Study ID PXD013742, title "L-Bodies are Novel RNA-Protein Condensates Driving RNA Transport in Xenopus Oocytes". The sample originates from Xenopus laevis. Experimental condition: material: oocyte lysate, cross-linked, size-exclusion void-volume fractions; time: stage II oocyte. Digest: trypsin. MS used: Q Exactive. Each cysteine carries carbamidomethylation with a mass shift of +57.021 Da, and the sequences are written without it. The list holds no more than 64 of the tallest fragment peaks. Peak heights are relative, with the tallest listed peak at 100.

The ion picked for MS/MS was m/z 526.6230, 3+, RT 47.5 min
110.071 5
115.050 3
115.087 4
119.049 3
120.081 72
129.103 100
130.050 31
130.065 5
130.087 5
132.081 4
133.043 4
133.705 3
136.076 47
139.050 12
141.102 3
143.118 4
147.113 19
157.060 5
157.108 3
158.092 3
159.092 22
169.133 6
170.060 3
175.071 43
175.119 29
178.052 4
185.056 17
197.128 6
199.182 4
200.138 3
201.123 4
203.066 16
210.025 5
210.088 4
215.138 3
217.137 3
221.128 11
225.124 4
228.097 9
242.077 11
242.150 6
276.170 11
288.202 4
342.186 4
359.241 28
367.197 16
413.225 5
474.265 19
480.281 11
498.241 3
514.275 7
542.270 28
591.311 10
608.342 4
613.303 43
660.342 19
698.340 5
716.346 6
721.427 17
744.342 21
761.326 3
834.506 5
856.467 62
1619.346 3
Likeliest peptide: RNAAEAMLLQLGYK, probability 0.99
Mods: none | Molecular formula: C69H116N20O20S | Intensity explained: 39% | Cleavages seen: 10 of 13 | Order not fixed by the main ion series: R1-A3, G12-Y13
Peak labels:
- 129.10: y1-H2O
- 130.09: y1-NH3
- 136.08: imm. Y
- 147.11: y1
- 342.19: b3
- 367.20: y3
- 413.23: b4
- 480.28: y4
- 514.28: a5
- 542.27: b5
- 591.31: y5-NH3
- 608.34: y5
- 613.30: b6
- 716.35: a7
- 721.43: y6
- 744.34: b7
- 834.51: y7